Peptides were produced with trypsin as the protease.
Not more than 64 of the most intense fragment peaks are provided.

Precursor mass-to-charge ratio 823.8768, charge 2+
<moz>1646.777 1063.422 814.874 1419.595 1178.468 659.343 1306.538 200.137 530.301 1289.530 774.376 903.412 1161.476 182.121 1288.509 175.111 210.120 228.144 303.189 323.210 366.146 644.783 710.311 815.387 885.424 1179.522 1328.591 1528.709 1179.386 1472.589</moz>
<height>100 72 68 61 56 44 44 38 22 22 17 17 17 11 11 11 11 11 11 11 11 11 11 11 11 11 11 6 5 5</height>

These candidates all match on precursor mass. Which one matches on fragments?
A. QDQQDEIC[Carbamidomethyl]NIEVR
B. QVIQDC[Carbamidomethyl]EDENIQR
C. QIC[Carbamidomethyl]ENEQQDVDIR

B, peptide QVIQDC[Carbamidomethyl]EDENIQR. Ion matches (b and y): 1 for A, 11 for B and 1 for C.

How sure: very high, 99%
Peak labels: 175.111 -> y1, 303.189 -> y2, 530.301 -> y4, 659.343 -> y5, 774.376 -> y6, 903.412 -> y7, 1063.422 -> y8, 1178.468 -> y9, 1306.538 -> y10, 1419.595 -> y11, 710.311 -> y11^2, 1472.589 -> b12, 885.424 -> y7-H2O, 1161.476 -> y9-NH3, 1288.509 -> y10-H2O, 1289.530 -> y10-NH3, 644.783 -> y10-H2O^2, 210.120 -> b2-H2O, 323.210 -> b3-H2O, 200.137 -> a2, 814.874 -> parent-H2O^2, 815.387 -> parent-NH3^2